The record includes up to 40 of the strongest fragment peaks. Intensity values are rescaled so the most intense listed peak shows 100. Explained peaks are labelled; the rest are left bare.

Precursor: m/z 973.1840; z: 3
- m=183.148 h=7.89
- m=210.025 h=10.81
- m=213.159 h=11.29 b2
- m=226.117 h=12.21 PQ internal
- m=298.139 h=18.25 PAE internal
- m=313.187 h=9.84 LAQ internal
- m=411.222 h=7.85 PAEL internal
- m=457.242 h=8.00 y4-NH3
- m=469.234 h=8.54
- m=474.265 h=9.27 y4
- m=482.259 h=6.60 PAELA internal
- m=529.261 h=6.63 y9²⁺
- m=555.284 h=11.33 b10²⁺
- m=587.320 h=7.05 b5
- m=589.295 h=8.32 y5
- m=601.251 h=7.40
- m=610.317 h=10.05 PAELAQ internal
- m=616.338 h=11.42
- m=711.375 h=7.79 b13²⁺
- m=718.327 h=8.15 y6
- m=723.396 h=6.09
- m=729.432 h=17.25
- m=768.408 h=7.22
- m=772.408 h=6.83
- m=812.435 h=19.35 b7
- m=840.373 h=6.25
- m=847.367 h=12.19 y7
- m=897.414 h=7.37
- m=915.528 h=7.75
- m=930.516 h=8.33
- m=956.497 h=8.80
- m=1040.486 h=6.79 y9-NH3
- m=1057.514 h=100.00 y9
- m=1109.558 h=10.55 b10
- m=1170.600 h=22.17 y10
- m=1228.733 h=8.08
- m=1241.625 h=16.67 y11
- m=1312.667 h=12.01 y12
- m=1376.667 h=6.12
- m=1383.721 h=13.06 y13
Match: VLMKDPQPAELAQLAAALPIEEDQQAK
Conf.: very high
Runners-up: none found
Share of listed intensity explained: 72% | Bond coverage: 14 of 26 | Cleavage: one end was not made by the enzyme

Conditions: Source species: Salmo salar. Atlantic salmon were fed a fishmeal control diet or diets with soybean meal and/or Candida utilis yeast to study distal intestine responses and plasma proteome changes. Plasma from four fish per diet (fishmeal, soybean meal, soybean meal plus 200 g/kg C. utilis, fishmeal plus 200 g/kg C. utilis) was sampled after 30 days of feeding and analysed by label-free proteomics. The sample: material: blood plasma. Enzyme used for proteolysis: trypsin. Recorded on Q Exactive.